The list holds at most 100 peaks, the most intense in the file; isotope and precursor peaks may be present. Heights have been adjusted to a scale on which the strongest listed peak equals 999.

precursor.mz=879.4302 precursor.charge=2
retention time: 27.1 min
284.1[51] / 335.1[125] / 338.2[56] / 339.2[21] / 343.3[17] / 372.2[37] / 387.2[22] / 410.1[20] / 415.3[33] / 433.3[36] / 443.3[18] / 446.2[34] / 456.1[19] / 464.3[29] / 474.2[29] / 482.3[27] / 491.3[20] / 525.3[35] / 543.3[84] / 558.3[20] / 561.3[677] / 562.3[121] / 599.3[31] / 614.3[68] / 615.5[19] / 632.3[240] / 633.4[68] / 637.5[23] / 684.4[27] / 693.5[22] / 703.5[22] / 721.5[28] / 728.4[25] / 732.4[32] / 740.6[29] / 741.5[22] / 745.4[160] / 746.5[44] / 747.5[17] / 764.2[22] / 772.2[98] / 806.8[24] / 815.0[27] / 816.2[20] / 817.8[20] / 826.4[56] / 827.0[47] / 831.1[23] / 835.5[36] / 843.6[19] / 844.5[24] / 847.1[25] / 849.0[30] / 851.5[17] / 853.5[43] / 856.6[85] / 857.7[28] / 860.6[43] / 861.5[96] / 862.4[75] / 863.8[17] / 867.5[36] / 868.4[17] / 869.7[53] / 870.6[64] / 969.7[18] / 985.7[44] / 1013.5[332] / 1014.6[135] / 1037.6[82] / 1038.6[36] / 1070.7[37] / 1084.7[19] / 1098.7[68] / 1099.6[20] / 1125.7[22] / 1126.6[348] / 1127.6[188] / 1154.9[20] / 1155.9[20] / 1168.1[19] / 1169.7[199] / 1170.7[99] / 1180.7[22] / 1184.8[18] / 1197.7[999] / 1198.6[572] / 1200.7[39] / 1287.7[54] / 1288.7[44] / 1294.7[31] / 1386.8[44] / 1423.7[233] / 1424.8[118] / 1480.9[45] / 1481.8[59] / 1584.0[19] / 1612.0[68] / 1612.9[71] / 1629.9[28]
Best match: SQRVSYYEIAPEGMK
Probability: 99%
Mods: none; Mass error: +0.2 ppm; Intensity explained: 73%; Bonds covered: 11 of 14; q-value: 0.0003; Protein match: Uncharacterized protein YdfG (ydfG, P96684)
Marked peaks:
  335.1 y3
  464.3 y4
  561.3 y5
  632.3 y6
  745.4 y7
  1037.6 y9
  1200.7 y10
  1287.7 y11
  1386.8 y12
  772.2 y13^2
  372.2 b3
  558.3 b5
  721.5 b6
  1013.5 b8
  1126.6 b9
  1197.7 b10
  1294.7 b11
  1423.7 b12
  1480.9 b13
  446.2 y4-H2O
  543.3 y5-H2O
  614.3 y6-H2O
  728.4 y7-NH3
  703.5 b6-H2O
  867.5 b7-NH3
  693.5 a6
  1169.7 a10
  870.6 precursor-H2O^2
  562.3 y5 iso1
  615.5 y6-H2O iso1
  633.4 y6 iso1
  746.5 y7 iso1
  868.4 b7-NH3 iso1
  1014.6 b8 iso1
  1038.6 y9 iso1
  1127.6 b9 iso1
  1198.6 b10 iso1
  1288.7 y11 iso1
  1424.8 b12 iso1

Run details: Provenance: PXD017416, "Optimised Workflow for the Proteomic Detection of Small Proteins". Derived from Bacillus subtilis subsp. subtilis str. 168. Cells sonicated; optional small-protein enrichment on 8.5 nm pore styrene-divinylbenzene resin; TCEP/iodoacetamide; digestion with trypsin, Lys-C or Arg-C (RapiGest in main experiment); C18 tips; nanoLC C18 20 cm; top20 CID on Orbitrap Elite or top10 HCD on Q Exactive. Conditions of this sample: strain: 168 trp+; material: cells (intracellular proteins); extract: Lys-C digest; method: LTQ Orbitrap Elite, CID. For digestion, trypsin was used. Precursor fragmentation: CID. Fragment masses are of low resolution, good to about 0.5 m/z.